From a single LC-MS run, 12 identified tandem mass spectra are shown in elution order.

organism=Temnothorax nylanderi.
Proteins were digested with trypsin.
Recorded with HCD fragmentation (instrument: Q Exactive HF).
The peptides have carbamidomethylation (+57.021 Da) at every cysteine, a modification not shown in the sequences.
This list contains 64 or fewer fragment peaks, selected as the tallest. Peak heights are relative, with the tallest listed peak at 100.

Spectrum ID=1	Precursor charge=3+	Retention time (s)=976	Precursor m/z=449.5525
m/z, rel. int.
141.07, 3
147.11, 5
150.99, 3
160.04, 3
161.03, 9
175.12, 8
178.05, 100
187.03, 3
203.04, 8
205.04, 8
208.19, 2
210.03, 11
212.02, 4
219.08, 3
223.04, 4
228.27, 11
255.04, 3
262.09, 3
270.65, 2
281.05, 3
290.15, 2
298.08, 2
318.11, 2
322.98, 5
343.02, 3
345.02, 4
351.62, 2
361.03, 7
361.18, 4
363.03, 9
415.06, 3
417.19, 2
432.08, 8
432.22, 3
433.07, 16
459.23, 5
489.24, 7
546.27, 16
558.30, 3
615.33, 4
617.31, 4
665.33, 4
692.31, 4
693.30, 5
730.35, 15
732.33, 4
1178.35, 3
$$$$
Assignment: SRGGTVGDAGGAADR
Assignment confidence: 99%
Alternative assignments: none
Ions assigned: y1 175.12; b6-H2O(2+) 270.65; y2 290.15; y3 361.18; y4 432.22; b5 459.23; y5 489.24; y6 546.27; b6 558.30; b7 615.33; y7 617.31; b8 730.35; y8 732.33

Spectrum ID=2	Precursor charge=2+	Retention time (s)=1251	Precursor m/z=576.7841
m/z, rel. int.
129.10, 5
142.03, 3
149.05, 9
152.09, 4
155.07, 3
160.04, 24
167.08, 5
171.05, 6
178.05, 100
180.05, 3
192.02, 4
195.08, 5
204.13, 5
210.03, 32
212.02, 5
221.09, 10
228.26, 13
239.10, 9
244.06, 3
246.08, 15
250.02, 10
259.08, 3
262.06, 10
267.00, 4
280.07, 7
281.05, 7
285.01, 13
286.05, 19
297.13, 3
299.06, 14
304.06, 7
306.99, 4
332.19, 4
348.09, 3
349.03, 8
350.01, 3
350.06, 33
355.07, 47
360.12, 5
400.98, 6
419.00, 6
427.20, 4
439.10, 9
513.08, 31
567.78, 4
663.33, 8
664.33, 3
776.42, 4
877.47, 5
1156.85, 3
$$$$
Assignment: QM(ox)TITTEQGK
Assignment confidence: 90%
Alternative assignments: none
Ions assigned: y1-H2O 129.10; y2 204.13; b2-NH3 259.08; y3 332.19; b3-NH3 360.12; precursor-H2O(2+) 567.78; y6 663.33; y7 776.42; y8 877.47

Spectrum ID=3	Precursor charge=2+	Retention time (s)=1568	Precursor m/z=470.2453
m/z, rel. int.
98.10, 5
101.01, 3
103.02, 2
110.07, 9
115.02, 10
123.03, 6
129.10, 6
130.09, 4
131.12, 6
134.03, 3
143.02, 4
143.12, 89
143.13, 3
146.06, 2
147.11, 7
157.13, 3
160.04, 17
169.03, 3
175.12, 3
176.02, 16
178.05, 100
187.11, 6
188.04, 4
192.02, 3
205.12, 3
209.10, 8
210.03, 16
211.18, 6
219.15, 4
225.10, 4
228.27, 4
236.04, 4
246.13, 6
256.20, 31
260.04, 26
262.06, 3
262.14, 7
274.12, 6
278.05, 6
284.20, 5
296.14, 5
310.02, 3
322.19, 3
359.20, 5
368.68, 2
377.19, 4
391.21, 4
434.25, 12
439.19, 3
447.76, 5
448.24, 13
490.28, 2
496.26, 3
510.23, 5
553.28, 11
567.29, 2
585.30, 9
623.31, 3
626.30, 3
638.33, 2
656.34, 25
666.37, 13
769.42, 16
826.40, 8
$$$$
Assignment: ICIGHPSR
Assignment confidence: 90%
Alternative assignments: none
Ions assigned: immonium H 110.07; y1 175.12; a2 246.13; b2 274.12; y3 359.20; y4 496.26; y5 553.28; y6 666.37; y7 826.40

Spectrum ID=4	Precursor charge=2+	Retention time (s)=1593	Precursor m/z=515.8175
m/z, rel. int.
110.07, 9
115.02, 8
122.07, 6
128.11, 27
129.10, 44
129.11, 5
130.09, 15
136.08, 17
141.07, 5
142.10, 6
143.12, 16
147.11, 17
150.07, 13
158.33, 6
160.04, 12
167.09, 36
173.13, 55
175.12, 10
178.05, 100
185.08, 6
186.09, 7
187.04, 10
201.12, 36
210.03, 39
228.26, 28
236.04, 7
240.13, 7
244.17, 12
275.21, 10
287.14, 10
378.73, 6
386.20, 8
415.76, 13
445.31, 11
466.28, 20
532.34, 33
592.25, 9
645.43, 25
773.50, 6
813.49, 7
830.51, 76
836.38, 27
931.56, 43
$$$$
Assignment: VTGQISGLKK
Assignment confidence: 99%
Alternative assignments: none
Ions assigned: y1-H2O 129.10; y1-NH3 130.09; y1 147.11; a2 173.13; internal GQ 186.09; b2 201.12; b3-H2O 240.13; y2 275.21; internal TGQ 287.14; y7-NH3(2+) 378.73; b4 386.20; y8(2+) 415.76; y4 445.31; y9(2+) 466.28; y5 532.34; y6 645.43; y8-NH3 813.49; y8 830.51; y9 931.56

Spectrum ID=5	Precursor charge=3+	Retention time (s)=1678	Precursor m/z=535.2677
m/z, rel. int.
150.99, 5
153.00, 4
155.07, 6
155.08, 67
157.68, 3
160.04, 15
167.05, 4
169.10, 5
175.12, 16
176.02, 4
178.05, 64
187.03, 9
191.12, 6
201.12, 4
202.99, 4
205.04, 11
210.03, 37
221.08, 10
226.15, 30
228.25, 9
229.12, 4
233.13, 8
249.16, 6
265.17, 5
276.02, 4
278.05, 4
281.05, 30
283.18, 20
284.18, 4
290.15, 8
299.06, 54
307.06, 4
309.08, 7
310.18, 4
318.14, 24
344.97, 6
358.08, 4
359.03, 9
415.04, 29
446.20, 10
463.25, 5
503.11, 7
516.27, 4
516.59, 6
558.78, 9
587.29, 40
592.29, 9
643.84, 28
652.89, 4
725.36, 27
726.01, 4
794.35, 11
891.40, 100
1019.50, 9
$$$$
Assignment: GPYLGPKPSDECKR
Assignment confidence: 99%
Alternative assignments: none
Ions assigned: b2 155.08; y1 175.12; internal PK 226.15; internal GPK 283.18; a3 290.15; b3 318.14; y7(2+) 446.20; y3 463.25; y9(2+) 558.78; y10(2+) 587.29; y4 592.29; y11(2+) 643.84; y12(2+) 725.36; y6 794.35; y7 891.40; y8 1019.50

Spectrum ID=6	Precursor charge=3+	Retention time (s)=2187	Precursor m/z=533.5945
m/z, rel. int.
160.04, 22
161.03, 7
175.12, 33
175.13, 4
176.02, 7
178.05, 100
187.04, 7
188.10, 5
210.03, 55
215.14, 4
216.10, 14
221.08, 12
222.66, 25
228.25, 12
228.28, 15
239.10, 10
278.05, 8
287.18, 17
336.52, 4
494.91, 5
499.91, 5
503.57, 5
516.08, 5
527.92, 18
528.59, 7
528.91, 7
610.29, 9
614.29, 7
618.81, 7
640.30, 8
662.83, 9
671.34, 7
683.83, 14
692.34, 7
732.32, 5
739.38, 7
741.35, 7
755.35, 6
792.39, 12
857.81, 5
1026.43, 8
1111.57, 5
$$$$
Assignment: TNFNDRYDEIRR
Assignment confidence: 90%
Alternative assignments: none
Ions assigned: y1 175.12; a2 188.10; b2 216.10; y3(2+) 222.66; y4(2+) 287.18; y11(3+) 499.91; precursor-NH3(3+) 527.92; y9-NH3(2+) 610.29; y9(2+) 618.81; y5-NH3 671.34; y10-NH3(2+) 683.83; y10(2+) 692.34; b8 1026.43

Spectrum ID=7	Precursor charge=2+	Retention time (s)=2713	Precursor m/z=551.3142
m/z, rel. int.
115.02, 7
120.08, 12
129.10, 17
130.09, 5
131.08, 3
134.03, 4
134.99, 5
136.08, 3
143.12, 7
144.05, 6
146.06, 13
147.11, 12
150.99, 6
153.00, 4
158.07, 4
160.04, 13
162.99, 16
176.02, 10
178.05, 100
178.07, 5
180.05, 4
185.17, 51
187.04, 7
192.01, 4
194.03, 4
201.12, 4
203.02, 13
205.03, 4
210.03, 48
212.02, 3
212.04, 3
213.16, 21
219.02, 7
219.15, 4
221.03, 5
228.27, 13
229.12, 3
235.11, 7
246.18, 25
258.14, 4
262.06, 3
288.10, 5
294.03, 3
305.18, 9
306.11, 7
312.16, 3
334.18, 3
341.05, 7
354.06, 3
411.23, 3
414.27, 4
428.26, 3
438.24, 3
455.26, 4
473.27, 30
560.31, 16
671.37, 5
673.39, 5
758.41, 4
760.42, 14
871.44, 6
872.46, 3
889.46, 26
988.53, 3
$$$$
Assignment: LVESISPATGK
Assignment confidence: 99%
Alternative assignments: none
Ions assigned: y1-H2O 129.10; y1-NH3 130.09; y1 147.11; a2 185.17; b2 213.16; y3 305.18; y5-H2O 455.26; y5 473.27; y6 560.31; y7 673.39; y8 760.42; y9-H2O 871.44; y9 889.46; y10 988.53

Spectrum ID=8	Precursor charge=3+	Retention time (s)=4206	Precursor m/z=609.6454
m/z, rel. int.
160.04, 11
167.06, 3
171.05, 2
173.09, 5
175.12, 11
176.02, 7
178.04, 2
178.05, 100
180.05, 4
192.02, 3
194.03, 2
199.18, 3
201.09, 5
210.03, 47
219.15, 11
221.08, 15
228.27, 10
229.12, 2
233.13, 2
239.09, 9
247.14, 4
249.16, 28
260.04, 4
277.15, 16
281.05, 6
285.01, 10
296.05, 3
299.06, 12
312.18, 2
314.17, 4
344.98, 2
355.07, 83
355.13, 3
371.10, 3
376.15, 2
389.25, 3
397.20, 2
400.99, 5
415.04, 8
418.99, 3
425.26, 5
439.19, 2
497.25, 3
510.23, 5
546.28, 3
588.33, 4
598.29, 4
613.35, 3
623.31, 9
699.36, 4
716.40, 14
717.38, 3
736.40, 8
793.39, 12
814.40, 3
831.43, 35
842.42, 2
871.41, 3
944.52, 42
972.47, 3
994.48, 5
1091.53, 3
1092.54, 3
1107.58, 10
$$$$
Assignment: AETHALLPYDQYLHR
Assignment confidence: 90%
Alternative assignments: none
Ions assigned: a2 173.09; y1 175.12; b2 201.09; y2 312.18; y3 425.26; b4 439.19; b5 510.23; y8(2+) 546.28; y4 588.33; b6 623.31; y5-NH3 699.36; b7 736.40; y6-NH3 814.40; y7 994.48; y8 1091.53; y8 13C 1092.54

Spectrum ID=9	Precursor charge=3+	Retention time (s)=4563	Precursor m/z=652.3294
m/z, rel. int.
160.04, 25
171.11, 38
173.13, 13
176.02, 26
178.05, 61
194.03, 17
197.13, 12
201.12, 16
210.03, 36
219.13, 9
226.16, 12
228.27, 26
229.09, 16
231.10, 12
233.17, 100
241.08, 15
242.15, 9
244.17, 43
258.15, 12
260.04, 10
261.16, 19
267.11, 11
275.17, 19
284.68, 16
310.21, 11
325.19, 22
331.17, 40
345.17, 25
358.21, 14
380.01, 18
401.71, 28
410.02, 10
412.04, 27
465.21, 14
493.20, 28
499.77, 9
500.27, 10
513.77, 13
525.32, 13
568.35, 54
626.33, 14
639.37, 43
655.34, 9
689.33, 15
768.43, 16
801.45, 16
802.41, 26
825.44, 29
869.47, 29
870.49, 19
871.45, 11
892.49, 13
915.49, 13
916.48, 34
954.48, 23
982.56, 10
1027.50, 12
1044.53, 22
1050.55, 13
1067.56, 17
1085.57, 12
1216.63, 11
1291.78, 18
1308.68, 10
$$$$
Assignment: FLQEEGPSLEWNHIQK
Assignment confidence: 99%
Alternative assignments: none
Ions assigned: a2 233.17; y2-NH3 258.15; b2 261.16; y2 275.17; y4 525.32; y10(2+) 626.33; y6 825.44; y7 954.48; y8 1067.56; y11 1308.68
Another precursor seems to contribute: VAPEEHPVLLTEAPLNPK [z=3] - b2 171.11; y2 244.17; y3 358.21; y5 568.35; y7 768.43; y8 869.47; y9 982.56

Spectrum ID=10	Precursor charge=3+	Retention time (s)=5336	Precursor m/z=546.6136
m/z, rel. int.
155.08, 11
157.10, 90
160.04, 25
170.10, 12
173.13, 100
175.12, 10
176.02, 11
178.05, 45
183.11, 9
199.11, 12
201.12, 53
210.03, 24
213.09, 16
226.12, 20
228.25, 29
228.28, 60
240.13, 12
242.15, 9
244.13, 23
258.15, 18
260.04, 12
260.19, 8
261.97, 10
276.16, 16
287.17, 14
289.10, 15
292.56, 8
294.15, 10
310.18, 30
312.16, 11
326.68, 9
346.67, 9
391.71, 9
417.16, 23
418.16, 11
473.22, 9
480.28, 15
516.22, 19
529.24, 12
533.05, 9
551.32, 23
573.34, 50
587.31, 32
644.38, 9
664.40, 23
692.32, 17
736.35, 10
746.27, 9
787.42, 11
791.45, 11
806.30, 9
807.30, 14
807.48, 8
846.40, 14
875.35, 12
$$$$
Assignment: CQQVTEEVLAAVYK
Assignment confidence: 99%
Alternative assignments: none
Ions assigned: b2 289.10; y2 310.18; b3 417.16; y4 480.28; b4 516.22; y5 551.32; y6 664.40; b7 875.35

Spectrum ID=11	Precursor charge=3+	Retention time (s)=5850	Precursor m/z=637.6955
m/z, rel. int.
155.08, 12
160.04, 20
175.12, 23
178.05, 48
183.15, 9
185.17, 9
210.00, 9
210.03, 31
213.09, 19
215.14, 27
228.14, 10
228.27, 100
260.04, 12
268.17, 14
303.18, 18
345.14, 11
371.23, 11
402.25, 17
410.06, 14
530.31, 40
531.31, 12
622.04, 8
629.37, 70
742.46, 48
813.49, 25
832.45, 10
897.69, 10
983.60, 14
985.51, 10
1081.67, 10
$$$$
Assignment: EKLPDFTPGLAIVQVGAR
Assignment confidence: 99%
Alternative assignments: none
Ions assigned: internal PG 155.08; y1 175.12; internal PD 213.09; internal VQ 228.14; internal PGL 268.17; y3 303.18; b3 371.23; y4 402.25; y5 530.31; y6 629.37; y7 742.46; y8 813.49; y10 983.60; b9 985.51

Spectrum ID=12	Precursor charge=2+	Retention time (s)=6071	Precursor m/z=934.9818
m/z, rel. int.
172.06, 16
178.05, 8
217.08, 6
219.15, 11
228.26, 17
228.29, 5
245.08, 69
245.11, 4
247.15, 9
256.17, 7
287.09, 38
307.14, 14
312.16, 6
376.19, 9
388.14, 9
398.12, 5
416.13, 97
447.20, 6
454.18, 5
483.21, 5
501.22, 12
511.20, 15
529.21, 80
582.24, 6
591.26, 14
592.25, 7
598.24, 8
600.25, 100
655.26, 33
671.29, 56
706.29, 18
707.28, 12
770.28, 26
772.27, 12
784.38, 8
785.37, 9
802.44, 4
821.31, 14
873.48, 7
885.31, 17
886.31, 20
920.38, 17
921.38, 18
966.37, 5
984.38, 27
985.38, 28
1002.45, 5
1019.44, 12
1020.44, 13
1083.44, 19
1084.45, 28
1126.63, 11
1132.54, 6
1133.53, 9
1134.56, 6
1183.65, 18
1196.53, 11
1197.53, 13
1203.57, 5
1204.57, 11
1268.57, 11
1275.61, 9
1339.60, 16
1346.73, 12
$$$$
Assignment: FVEFYGPGVAQLSIADR
Assignment confidence: 90%
Alternative assignments: none
Ions assigned: a2 219.15; b2 247.15; b3 376.19; y7 802.44; y8 873.48; y11 1126.63; y12 1183.65; y13 1346.73